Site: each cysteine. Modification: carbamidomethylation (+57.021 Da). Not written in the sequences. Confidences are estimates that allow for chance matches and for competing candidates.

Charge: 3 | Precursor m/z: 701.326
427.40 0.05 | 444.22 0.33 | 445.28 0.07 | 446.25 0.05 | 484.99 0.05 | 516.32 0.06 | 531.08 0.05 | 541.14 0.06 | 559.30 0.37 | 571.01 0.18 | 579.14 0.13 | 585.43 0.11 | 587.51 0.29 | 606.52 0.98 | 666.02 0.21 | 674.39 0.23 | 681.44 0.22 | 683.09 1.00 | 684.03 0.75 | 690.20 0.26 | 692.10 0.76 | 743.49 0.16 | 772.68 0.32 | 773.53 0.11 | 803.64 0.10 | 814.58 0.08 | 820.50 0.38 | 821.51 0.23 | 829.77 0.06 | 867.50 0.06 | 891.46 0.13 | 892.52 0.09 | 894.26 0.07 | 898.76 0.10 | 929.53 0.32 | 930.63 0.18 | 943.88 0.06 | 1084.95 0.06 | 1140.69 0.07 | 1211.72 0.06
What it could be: {"VPVAEGCTDPNAANFDPTAR": "90%"}
Theoretical neutral mass: 2100.9535 Da | Explained intensity: 43% | Bonds covered: 7 of 19 | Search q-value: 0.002 | Order taken from the database: V1-T8, P10-N11, N14-F15, P17-R20
Ions assigned: y4-NH3 (427.40), y4 (444.22), y4 isotope (445.28), y5 (559.30), b11^2 (571.01), y11^2 (587.51), b12^2 (606.52), b15^2 (772.68), y15^2 or y7-NH3 (803.64), b8 (814.58), y7 (820.50), y7 isotope (821.51), b16^2 (829.77), y8 (891.46), y8 isotope (892.52), b11 (1140.69), b12 (1211.72)

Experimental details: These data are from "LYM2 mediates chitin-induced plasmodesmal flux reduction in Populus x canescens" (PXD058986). Sample origin: Populus tremula x Populus alba. Experimental condition: strain: INRA 717-1B4; material: leaf; extract: chitin bead affinity pull-down, SDS-PAGE gel slice in-gel tryptic digest. The digesting enzyme was trypsin. Data were collected on LTQ Orbitrap Velos. Fragment masses are of low resolution, good to about 0.5 m/z.